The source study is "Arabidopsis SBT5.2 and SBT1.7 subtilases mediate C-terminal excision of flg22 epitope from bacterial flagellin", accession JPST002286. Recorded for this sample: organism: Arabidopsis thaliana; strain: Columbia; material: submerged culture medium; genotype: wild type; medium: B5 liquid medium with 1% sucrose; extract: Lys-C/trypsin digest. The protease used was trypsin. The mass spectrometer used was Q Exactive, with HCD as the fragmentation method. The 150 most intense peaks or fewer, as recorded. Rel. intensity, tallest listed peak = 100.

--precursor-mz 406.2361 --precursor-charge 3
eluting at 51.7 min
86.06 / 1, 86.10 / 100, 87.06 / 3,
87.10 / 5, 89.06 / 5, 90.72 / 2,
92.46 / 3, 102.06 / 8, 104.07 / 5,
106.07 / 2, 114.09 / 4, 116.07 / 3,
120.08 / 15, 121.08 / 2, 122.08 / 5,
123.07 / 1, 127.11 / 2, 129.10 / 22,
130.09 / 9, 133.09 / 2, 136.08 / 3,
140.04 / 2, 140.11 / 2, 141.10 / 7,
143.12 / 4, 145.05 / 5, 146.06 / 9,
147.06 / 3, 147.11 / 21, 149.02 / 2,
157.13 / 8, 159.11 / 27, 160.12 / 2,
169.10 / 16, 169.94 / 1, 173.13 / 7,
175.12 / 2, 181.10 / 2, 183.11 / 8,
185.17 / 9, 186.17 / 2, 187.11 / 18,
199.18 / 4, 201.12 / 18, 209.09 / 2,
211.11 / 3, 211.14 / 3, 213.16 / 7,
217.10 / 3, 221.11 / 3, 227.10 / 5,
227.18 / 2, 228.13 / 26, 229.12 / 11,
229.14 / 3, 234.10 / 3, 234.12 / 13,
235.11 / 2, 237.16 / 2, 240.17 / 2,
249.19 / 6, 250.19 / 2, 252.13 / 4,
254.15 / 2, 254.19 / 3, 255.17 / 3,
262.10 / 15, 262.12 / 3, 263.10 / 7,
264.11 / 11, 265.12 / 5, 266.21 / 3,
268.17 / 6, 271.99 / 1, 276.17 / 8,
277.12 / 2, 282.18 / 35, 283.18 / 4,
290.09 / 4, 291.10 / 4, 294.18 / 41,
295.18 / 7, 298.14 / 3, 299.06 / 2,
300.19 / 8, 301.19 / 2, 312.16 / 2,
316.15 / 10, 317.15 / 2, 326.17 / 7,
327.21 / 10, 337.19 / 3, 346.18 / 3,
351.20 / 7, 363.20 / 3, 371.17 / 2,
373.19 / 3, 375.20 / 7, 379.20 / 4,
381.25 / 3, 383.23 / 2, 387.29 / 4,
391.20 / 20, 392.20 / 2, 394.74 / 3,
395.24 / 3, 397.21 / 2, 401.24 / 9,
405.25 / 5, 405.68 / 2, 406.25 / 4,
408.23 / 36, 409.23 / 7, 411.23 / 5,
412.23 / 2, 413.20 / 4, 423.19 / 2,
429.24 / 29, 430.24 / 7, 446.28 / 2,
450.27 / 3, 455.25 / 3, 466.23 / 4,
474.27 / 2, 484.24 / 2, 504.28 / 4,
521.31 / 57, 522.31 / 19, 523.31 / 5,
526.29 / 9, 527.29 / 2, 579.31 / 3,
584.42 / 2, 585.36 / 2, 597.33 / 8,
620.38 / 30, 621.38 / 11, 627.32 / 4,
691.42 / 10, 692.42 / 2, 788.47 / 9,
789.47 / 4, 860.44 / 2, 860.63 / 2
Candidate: ISVEPAVLNFK
Certainty: 99%
Alternatives: none
PTMs: none; Formula: C57H93N13O16; Theoretical neutral mass: 1215.6863 Da; Mass error: +0.1 ppm; Share of listed intensity explained: 76%; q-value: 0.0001; Order not shown by the fragments: I1-S2
Labelled peaks: 86.10 Imm-L/I | 87.06 Imm-N | 87.10 Imm-L/I isotope | 102.06 Imm-E | 120.08 Imm-F | 121.08 Imm-F isotope | 129.10 y1-H2O | 130.09 y1-NH3 | 141.10 internal PA-CO | 147.11 y1 | 159.11 internal SV-CO | 160.12 internal SV-CO isotope | 169.10 internal PA | 173.13 a2 | 183.11 b2-H2O | 185.17 internal VL-CO | 186.17 internal VL-CO isotope | 187.11 internal SV | 201.12 b2 | 209.09 internal EP-H2O | 211.11 internal VE-H2O | 213.16 internal VL | 227.10 internal EP | 228.13 internal LN | 229.12 internal VE | 229.14 internal LN isotope | 234.12 internal NF-CO | 262.12 internal NF | 268.17 internal PAV | 276.17 y2-H2O | 282.18 b3-H2O | 283.18 b3-H2O isotope | 294.18 y2 | 295.18 y2 isotope | 298.14 internal EPA | 300.19 b3 | 301.19 b3 isotope | 316.15 internal SVE | 317.15 internal SVE isotope | 326.17 internal VEP | 327.21 internal VLN | 375.20 internal LNF | 381.25 internal PAVL | 391.20 y3-NH3 | 392.20 y3-NH3 isotope | 394.74 y7^2+ | 397.21 internal VEPA | 401.24 a4 | 408.23 y3 | 409.23 y3 isotope | 411.23 b4-H2O | 412.23 b4-H2O isotope | 413.20 internal SVEP | 429.24 b4 | 430.24 b4 isotope | 474.27 internal VLNF | 504.28 y4-NH3 | 521.31 y4 | 522.31 y4 isotope | 526.29 b5 | 527.29 b5 isotope | 579.31 b6-H2O | 597.33 b6 | 620.38 y5 | 621.38 y5 isotope | 691.42 y6 | 692.42 y6 isotope | 788.47 y7 | 789.47 y7 isotope